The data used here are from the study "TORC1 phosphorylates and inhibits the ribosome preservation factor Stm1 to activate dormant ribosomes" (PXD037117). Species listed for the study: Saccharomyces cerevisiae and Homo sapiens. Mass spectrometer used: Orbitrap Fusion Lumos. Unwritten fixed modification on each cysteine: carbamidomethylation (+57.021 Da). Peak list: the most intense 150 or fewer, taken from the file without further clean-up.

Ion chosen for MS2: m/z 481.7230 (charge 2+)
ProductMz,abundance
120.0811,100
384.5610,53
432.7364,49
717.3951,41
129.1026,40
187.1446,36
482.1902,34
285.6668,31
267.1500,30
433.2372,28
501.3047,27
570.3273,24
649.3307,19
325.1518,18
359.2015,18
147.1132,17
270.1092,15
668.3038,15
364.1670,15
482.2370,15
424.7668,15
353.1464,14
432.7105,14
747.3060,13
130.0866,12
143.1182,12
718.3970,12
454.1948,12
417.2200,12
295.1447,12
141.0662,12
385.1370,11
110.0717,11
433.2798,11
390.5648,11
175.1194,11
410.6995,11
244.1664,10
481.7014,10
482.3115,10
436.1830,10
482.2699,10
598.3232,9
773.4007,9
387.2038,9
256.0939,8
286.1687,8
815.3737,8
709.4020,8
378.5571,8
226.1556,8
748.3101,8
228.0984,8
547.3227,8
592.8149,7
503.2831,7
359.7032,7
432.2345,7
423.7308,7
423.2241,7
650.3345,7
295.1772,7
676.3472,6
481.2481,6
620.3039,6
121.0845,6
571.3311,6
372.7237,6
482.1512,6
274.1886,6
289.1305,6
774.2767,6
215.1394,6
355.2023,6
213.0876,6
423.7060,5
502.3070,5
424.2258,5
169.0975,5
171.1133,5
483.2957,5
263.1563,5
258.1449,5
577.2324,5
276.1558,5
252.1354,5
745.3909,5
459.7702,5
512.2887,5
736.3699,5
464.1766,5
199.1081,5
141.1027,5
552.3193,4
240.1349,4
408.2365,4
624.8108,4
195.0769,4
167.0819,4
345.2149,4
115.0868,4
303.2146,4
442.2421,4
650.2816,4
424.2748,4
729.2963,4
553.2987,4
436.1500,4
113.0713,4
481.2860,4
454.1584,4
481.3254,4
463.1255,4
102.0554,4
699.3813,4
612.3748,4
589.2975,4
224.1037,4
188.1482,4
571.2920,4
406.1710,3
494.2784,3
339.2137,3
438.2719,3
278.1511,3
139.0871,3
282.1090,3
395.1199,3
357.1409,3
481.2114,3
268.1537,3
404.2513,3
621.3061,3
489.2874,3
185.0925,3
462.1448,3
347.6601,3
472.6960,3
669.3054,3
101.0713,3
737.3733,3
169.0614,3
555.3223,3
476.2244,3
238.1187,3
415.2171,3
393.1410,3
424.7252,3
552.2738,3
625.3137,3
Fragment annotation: 147.1132 = y1+ +K | 276.1558 = y2+ +E | 404.2513 = y3+ +K | 501.3047 = y4+ +P | 668.3038 = y5+ +S[Phospho] | 815.3737 = y6+ +F | 295.1447 = b2+ +FF | 462.1448 = b3+ +S[Phospho] | 129.1026 = y1-H2O+ | 130.0866 = y1-NH3+ | 258.1449 = y2-H2O+ | 483.2957 = y4-H2O+ | 570.3273 = y5-H3PO4+ | 285.6668 = y5-H3PO4++ | 717.3951 = y6-H3PO4+ | 359.2015 = y6-H3PO4++ | 364.1670 = b3-H3PO4+ | 267.1500 = a2+ | 432.7364 = precursor-H3PO4++ | 355.2023 = int. PKE | 102.0554 = imm E | 120.0811 = imm F | 121.0845 = imm F isotope | 268.1537 = a2+ isotope | 286.1687 = y5-H3PO4++ isotope | 359.7032 = y6-H3PO4++ isotope | 433.2372 = precursor-H3PO4++ isotope | 502.3070 = y4+ isotope | 571.3311 = y5-H3PO4+ isotope | 669.3054 = y5+ isotope | 718.3970 = y6-H3PO4+ isotope
Proposed sequence: FFS[Phospho]PKEK
How sure: firm
PTMs: phosphorylation on S3; Formula: C43H64N9O14P; Precursor mass error: +0.4 ppm; Share of listed intensity explained: 39%; Measured neutral mass: 961.431 Da; Residues the ladder does not order: none